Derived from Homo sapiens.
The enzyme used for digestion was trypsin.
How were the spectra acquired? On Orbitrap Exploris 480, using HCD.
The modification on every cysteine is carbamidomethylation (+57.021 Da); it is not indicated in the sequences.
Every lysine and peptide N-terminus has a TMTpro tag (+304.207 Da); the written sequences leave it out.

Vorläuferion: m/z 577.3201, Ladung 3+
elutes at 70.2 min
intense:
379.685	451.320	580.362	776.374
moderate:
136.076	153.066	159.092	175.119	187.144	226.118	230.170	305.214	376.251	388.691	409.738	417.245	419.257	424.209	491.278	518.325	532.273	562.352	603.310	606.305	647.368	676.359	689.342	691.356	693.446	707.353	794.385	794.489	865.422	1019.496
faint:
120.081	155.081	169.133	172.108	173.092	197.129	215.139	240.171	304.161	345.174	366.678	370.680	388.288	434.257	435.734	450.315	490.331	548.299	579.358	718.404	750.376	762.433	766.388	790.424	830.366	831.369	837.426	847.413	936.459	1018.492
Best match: ADDTSAATIEK [99%]
Mods: only the fixed ones
Calculated monoisotopic mass: 1728.9391 Da
Bond coverage: 10 of 10
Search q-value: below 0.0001
Protein: WW domain-binding protein 11 (WBP11, Q9Y2W2)
Organism: Homo sapiens
Marked peaks:
155.081  internal AT-18
173.092  internal AT
187.144  internal TI-28
197.129  internal TI-18
215.139  internal TI
305.214  tag ion
376.251  b1
451.320  y1
491.278  b2
562.352  y2-18
580.362  y2
606.305  b3
689.342  b4-18
693.446  y3
707.353  b4
766.388  a5
776.374  b5-18
794.385  b5
794.489  y4
837.426  a6
847.413  b6-18
865.422  b6
936.459  b7
1019.496  b8-18